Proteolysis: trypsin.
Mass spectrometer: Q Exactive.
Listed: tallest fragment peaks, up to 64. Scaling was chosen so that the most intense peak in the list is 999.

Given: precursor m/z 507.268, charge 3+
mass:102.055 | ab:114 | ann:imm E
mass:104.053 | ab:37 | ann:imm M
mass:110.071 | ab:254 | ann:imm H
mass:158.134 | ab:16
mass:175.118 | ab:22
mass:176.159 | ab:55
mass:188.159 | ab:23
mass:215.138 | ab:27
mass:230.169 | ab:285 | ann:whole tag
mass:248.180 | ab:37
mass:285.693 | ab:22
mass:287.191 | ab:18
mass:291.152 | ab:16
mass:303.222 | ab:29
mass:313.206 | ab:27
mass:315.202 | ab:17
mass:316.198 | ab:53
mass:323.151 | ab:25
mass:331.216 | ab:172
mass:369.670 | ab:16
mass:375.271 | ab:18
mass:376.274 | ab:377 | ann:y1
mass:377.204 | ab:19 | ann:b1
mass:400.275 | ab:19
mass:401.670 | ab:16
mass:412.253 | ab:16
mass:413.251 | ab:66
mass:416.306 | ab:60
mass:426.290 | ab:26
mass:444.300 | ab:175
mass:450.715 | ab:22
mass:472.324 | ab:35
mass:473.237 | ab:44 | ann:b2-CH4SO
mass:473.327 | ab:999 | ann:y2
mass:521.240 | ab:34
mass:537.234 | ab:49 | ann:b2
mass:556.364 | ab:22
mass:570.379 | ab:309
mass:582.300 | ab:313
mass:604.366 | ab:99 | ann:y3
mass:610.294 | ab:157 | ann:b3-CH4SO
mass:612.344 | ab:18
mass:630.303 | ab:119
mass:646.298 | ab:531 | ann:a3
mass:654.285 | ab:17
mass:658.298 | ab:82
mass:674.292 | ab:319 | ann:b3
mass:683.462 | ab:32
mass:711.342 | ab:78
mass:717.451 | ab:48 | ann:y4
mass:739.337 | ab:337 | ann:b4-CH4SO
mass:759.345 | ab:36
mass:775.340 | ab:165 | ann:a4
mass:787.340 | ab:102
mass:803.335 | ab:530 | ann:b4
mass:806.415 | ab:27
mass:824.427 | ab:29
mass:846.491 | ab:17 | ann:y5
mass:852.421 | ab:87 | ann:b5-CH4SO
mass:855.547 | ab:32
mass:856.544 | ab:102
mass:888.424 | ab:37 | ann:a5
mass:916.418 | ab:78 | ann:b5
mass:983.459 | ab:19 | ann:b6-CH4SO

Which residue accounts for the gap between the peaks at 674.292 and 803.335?
The match is glutamate (E): gap 129.043, residue mass 129.043.

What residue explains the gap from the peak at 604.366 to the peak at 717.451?
The gap comes to 113.085. The residue that fits is leucine or isoleucine (L/I), residue mass 113.084.

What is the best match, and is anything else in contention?
[TMT6plex]-M[Oxidation]C[Carbamidomethyl]HELMPK[TMT6plex]
Assignment confidence: 99%
Also possible: n/a